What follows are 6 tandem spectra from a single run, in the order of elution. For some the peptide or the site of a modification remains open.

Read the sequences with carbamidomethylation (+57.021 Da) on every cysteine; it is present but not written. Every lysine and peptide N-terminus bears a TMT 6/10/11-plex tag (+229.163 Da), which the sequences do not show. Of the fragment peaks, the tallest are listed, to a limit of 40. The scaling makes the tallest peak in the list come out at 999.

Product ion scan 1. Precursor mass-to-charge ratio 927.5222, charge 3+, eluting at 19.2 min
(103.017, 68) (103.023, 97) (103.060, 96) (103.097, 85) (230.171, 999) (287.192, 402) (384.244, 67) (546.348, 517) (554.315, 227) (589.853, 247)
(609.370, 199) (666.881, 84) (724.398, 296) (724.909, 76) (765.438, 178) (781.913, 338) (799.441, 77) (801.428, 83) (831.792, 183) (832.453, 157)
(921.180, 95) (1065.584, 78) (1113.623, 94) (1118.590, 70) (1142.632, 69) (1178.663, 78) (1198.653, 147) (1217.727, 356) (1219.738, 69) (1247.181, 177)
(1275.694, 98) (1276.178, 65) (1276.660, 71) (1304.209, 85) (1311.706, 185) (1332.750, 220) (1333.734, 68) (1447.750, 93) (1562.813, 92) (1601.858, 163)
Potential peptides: none found

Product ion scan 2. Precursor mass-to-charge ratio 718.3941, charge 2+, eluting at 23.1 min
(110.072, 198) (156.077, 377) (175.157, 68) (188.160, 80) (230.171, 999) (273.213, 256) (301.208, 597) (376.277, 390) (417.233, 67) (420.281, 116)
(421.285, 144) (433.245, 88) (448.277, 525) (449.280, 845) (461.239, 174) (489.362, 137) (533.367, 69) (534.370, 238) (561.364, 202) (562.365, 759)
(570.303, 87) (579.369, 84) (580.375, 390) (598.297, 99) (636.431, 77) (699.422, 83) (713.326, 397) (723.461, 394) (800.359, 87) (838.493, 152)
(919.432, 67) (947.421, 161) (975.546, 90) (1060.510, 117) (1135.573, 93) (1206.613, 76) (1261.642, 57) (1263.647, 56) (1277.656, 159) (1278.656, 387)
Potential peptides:
1) ACHDSFLK: 99%
Theoretical neutral mass: 1434.7695 Da | Mass error: +2.9 ppm | Bonds covered: 7 of 7 | Protein match: Protein S100-A11 (S100A11, P31949) | Species: Homo sapiens
Peak labels: 376.28 = y1, 489.36 = y2, 636.43 = y3, 723.46 = y4, 838.49 = y5, 975.55 = y6, 1135.57 = y7, 301.21 = b1, 461.24 = b2, 598.30 = b3, 713.33 = b4, 800.36 = b5, 947.42 = b6, 1060.51 = b7, 273.21 = a1, 433.25 = a2, 570.30 = a3, 919.43 = a6, 110.07 = imm(H), 230.17 = cleaved tag

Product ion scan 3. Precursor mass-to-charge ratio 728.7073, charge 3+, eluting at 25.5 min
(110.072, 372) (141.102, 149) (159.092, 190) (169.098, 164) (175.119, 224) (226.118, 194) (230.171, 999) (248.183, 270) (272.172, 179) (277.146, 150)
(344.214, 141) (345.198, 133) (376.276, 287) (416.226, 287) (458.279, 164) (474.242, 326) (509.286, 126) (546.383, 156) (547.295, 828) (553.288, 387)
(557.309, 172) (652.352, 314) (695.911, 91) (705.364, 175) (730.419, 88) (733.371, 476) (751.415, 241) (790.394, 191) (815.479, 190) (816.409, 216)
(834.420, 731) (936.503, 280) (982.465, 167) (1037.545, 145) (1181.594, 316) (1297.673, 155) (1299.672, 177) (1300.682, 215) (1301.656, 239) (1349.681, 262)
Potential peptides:
1) TTDWTPAGSTGQVVHGSPR with an M+1 precursor: 99%
Theoretical neutral mass: 2182.0970 Da | Bonds covered: 12 of 18 | Protein match: Cartilage intermediate layer protein 1 (CILP, O75339) | Species: Homo sapiens
Peak labels: 175.12 = y1, 272.17 = y2, 416.23 = y4, 553.29 = y5, 277.15 = y5^2, 652.35 = y6, 751.42 = y7, 936.50 = y9, 1037.55 = y10, 1181.59 = y12, 1349.68 = y14, 547.30 = b3, 733.37 = b4, 834.42 = b5, 816.41 = b5-H2O, 141.10 = internal PA-CO, 169.10 = internal PA, 226.12 = internal PAG, 110.07 = imm(H), 159.09 = imm(W), 230.17 = cleaved tag

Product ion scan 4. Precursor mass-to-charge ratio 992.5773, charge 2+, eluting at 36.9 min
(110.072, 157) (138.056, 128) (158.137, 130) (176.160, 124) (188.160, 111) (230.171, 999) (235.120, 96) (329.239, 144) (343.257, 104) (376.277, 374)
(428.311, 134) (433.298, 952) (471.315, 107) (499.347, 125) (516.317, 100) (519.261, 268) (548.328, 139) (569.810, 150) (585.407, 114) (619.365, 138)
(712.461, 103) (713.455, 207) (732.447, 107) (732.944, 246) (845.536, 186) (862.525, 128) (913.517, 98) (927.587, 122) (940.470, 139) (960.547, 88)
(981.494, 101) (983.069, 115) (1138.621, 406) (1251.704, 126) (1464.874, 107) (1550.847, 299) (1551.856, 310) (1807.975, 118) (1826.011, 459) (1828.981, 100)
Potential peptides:
1) SSDKFDIIADGK with an M+1 precursor: 99%
Theoretical neutral mass: 1982.1293 Da | Bonds covered: 8 of 11 | Protein match: Titin (TTN, Q8WZ42) | Species: Homo sapiens
Peak labels: 376.28 = y1, 433.30 = y2, 548.33 = y3, 619.37 = y4, 732.45 = y5, 845.54 = y6, 960.55 = y7, 1464.87 = y9, 732.94 = y9^2, 519.26 = b3, 1138.62 = b6, 569.81 = b6^2, 1251.70 = b7, 1550.85 = b10, 983.07 = parent-H2O^2, 230.17 = cleaved tag, 1551.86 = b10 isotope

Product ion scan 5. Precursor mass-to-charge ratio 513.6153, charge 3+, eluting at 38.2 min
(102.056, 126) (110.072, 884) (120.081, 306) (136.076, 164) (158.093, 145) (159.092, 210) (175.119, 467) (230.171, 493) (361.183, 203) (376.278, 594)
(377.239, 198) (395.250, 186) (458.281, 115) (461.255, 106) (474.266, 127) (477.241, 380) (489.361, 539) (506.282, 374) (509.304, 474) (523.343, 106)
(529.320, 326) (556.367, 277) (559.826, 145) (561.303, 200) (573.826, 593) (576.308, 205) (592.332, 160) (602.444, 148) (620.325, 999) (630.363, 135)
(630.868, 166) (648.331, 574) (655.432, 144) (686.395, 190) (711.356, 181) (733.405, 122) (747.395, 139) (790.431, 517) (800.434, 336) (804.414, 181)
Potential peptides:
1) FENLGVSSLGER with an M+2 precursor: 99%
Theoretical neutral mass: 1535.8147 Da | Bonds covered: 10 of 11 | Protein match: Deoxynucleoside triphosphate triphosphohydrolase SAMHD1 (SAMHD1, Q9Y3Z3) | Species: Homo sapiens
Peak labels: 175.12 = y1, 361.18 = y3, 474.27 = y4, 561.30 = y5, 648.33 = y6, 747.40 = y7, 804.41 = y8, 377.24 = b1, 506.28 = b2, 620.33 = b3, 733.41 = b4, 790.43 = b5, 158.09 = y1-NH3, 592.33 = a3, 102.06 = imm(E), 120.08 = imm(F), 230.17 = cleaved tag

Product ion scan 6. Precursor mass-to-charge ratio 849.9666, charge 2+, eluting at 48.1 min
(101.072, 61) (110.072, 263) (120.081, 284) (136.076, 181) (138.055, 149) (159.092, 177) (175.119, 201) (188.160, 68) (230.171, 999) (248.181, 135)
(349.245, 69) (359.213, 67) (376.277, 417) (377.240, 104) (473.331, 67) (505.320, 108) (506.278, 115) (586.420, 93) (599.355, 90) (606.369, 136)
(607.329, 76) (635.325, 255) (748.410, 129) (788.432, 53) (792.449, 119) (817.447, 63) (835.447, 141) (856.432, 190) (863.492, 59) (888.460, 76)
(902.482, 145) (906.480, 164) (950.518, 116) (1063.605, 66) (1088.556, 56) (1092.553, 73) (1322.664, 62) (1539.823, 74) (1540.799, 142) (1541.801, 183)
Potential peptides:
1) FEELSAWTEK with an M+1 precursor: 99%
Theoretical neutral mass: 1696.9078 Da | Bonds covered: 9 of 9 | Protein match: Optineurin (OPTN, Q96CV9) | Species: Homo sapiens
Peak labels: 376.28 = y1, 505.32 = y2, 606.37 = y3, 792.45 = y4, 863.49 = y5, 950.52 = y6, 1063.61 = y7, 377.24 = b1, 506.28 = b2, 635.33 = b3, 748.41 = b4, 835.45 = b5, 906.48 = b6, 1092.55 = b7, 1322.66 = b9, 349.25 = a1, 607.33 = a3, 120.08 = imm(F), 159.09 = imm(W), 230.17 = cleaved tag

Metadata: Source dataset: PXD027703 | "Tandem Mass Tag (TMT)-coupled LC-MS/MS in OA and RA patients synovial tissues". Sample: Homo sapiens. Proteolytic enzyme: trypsin. MS/MS on Q Exactive, fragmentation by HCD.